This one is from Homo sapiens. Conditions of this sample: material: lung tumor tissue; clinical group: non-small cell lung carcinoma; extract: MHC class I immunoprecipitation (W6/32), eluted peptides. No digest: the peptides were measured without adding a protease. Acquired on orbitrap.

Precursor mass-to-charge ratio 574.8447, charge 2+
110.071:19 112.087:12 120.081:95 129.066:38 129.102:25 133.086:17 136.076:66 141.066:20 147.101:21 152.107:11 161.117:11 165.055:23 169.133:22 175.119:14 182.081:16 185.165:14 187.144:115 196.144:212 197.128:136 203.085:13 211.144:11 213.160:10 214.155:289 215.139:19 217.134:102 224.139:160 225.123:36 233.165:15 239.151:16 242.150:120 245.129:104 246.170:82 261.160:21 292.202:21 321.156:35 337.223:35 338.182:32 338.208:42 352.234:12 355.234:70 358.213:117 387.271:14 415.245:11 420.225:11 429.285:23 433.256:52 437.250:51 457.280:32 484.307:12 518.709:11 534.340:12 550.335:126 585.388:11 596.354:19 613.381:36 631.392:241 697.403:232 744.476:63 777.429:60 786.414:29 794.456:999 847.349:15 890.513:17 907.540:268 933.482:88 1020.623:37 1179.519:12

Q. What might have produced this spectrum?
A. QLLPFLVRY (prob. 0.99)

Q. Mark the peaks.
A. y6 (794.456), a2 (214.155), y7 (907.540), y5 (697.403), b2-H2O (224.139), y4 (550.335), b2 (242.150), internal LPF (358.213), internal PF (245.129), internal PF-CO (217.134), imm(F) (120.081), b3 (355.234), imm(Y) (136.076), y6-NH3 (777.429), y3 (437.250), b3-NH3 (338.208), y8 (1020.623), b2-NH3 (225.123), internal PFLVR (613.381), y2-NH3 (321.156), b3-H2O (337.223), internal PFLV (457.280), y2 (338.182), internal FL (261.160), y7-NH3 (890.513), y1 (182.081), internal FL-CO (233.165), internal LV-CO (185.165), imm(R-NH3) (112.087), b8^2+ (484.307), internal LP (211.144), y3-NH3 (420.225), internal LV (213.160)

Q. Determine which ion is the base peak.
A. m/z 794.456 is labelled y6, which refers to the last 6 residues (PFLVRY), charge 1+.

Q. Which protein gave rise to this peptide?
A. Neurochondrin (NCDN, Q9UBB6), residues 416 to 424.